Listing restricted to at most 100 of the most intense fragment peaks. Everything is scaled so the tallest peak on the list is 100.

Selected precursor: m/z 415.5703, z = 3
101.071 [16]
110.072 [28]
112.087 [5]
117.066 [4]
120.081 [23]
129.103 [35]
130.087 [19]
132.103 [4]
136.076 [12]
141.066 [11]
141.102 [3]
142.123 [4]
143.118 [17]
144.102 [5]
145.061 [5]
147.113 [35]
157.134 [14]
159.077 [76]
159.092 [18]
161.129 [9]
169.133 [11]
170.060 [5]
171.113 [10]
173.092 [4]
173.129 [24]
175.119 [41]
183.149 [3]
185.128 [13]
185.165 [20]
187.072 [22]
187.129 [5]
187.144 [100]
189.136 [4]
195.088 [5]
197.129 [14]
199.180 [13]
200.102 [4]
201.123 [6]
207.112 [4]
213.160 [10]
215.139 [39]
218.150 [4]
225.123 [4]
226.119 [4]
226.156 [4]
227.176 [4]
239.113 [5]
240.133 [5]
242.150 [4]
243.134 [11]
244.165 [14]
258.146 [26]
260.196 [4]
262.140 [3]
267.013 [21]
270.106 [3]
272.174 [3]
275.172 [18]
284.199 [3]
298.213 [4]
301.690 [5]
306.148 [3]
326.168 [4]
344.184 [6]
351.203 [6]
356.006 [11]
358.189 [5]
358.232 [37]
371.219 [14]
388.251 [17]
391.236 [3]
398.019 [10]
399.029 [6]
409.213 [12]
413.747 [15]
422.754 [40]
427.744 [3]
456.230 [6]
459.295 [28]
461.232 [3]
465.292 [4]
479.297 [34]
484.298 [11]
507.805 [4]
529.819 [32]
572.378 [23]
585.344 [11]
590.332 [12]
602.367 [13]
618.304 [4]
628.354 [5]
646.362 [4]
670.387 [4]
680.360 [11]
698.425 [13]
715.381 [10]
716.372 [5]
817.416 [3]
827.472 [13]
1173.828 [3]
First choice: DATLELTLGRR (99%)
Mods: none | Molecular formula: C52H93N17O18 | Monoisotopic mass: 1243.6884 Da | Error: +0.5 ppm | Explained intensity: 30% | Bonds covered: 6 of 10 | Source protein: ATP-binding cassette sub-family F member 2 (NCU08920, Q1K670) | Residues: 98-108 | Residues the ladder does not order: D1-A2, T7-R10
Annotated peaks: 159.077 a2, 175.119 y1, 422.754 y7++, 358.232 y6++, 479.297 y8++, 529.819 y9++, 187.072 b2, 413.747 y7-H2O++, 371.219 y3-NH3, 827.472 y7-NH3, 698.425 y6-NH3, 602.367 y5, 585.344 y5-NH3, 484.298 y4-NH3, 344.184 TLE internal, 301.690 y5++, 112.087 imm. R-NH3, 326.168 TLE-H2O internal, 270.106 b3-H2O

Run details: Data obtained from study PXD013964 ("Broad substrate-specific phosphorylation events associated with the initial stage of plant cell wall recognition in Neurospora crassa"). Origin (species): Neurospora crassa. Experimental condition: strain: FGSC 2489; genotype: wild type; medium: Vogel's salts, pre-grown on 2% sucrose; treatment: D-galacturonic acid + L-rhamnose; dose: 1 mM each; time: 2 minute. Proteins were proteolysed with trypsin. Run on Q Exactive.